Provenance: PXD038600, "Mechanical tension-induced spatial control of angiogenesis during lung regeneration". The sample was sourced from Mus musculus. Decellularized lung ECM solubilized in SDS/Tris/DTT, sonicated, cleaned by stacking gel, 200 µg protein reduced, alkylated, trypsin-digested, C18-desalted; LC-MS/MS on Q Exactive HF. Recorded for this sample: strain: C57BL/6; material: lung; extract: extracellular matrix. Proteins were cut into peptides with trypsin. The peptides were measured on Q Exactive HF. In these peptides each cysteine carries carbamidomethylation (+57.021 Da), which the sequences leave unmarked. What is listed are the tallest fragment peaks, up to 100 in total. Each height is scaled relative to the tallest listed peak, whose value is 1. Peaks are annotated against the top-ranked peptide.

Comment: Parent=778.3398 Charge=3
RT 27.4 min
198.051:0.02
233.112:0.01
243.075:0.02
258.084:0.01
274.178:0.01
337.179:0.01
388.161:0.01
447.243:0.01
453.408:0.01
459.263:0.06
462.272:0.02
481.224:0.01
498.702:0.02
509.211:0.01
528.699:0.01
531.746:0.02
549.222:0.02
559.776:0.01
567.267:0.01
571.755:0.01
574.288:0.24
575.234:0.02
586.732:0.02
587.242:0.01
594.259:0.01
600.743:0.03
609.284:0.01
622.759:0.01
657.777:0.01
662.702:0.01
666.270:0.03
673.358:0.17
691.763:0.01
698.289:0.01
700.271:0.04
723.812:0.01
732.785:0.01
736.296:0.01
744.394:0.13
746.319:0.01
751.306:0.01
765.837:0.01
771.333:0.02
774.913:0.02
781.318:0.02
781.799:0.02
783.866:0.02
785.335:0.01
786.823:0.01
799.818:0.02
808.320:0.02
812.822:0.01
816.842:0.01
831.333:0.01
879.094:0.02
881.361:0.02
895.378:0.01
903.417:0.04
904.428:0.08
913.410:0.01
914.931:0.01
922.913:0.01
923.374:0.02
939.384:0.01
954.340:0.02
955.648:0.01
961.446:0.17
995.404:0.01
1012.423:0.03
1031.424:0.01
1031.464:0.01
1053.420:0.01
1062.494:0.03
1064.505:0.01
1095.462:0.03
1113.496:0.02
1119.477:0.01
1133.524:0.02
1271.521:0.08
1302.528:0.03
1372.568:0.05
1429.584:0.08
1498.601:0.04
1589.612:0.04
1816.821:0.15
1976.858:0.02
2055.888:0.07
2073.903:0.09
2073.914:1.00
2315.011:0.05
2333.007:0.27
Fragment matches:
459.263 y5
574.288 y6
673.358 y7
337.179 y7 2+
744.394 y8
904.428 y9
961.446 y10
481.224 y10 2+
1062.494 y11
531.746 y11 2+
1133.524 y12
567.267 y12 2+
1816.821 y18
1976.858 y19
2073.914 y20
751.306 b6
1053.420 b9
600.743 b10 2+
1271.521 b11
1372.568 b12
1429.584 b13
1589.612 b14
2055.888 y20-H2O
2333.007 precursor
388.161 internal-GCAV
Call: VCPCPHTNSFATGCAVDGGAVR
Conf.: firm, 99%
Monoisotopic mass: 2332.0147 Da; Error: -7.3 ppm; Matched intensity: 70%; Backbone bonds with an ion: 13 of 21; Source protein: Laminin subunit alpha-3 (Lama3, Q61789); Residues: 1730-1751; Organism: Mus musculus; Precursor neutral mass: 2331.998 Da